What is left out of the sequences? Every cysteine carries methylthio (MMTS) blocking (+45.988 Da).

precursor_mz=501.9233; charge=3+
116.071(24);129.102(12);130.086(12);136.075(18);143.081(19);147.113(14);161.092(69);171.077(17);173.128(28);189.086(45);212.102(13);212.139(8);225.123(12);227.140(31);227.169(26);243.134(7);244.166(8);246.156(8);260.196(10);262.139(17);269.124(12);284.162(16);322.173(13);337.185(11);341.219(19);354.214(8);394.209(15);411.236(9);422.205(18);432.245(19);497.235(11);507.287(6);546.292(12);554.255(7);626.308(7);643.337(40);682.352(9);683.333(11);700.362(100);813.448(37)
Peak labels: 147.113: y1, 262.139: y2, 432.245: y4, 546.292: y5, 643.337: y6, 322.173: y6++, 700.362: y7, 813.448: y8, 129.102: y1-H2O, 130.086: y1-NH3, 626.308: y6-NH3, 682.352: y7-H2O, 683.333: y7-NH3, 422.205: b8-H2O++, 269.124: internal GPN, 497.235: internal PNGLD
Best hit: NTMRTSLGPNGLDK, probability 99%
Formula: C61H106N20O22S
Calculated monoisotopic mass: 1502.7511 Da
Mass error: -2.0 ppm
Matched intensity: 44%
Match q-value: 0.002
From protein: T-complex protein 1 subunit epsilon (CCT5, P48643)
Organism: Homo sapiens
Precursor neutral mass: 1502.748 Da
Cleavage: one end was not made by the enzyme
Stretches of unproven order: N1-S6, G11-L12

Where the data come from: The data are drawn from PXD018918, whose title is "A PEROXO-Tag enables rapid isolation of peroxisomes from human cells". Biological source: Homo sapiens. Conditions of this sample: strain: HEK293T; material: whole-cell lysate; extract: none (whole-cell digest); pool: Control-PEROXO and HA-PEROXO cells combined, high pH fractionated. The protease here was trypsin. Instrument used: Q Exactive HF-X.